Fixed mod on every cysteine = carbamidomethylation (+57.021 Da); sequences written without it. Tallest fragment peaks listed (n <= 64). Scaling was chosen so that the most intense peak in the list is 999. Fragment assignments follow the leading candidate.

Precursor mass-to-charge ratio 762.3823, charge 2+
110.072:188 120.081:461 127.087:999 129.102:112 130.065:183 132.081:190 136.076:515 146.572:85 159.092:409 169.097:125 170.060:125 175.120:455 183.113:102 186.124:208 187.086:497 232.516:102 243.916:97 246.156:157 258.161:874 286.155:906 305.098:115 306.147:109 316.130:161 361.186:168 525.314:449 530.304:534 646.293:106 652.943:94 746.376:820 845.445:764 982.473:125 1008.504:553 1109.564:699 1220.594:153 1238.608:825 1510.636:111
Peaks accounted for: 286.16 b2 | 258.16 a2 | 1238.61 y10 | 746.38 y6 | 845.45 y7 | 1109.56 y9 | 1008.50 y8 | 530.30 y4 | 136.08 Y immonium | 175.12 y1 | 159.09 W immonium | 316.13 internal WE | 1220.59 y10-H2O
Sequences that fit:
  VWETYVTDNLQR - 0.98
Share of listed intensity explained: 61%; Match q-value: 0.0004; Taxon: Sordaria macrospora; Precursor neutral mass: 1522.750 Da

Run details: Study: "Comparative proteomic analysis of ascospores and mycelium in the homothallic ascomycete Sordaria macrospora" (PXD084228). Organism: Sordaria macrospora. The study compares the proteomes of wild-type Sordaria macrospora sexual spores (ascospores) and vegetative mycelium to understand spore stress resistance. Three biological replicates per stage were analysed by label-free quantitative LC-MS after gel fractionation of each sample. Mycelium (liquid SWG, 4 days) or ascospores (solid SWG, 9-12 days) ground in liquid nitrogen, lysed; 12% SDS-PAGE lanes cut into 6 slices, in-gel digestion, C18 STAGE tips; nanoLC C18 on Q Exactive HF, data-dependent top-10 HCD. Sample details: genotype: wild type; medium: SWG medium. The protease here was trypsin. How were the spectra acquired? On Q Exactive HF, using HCD.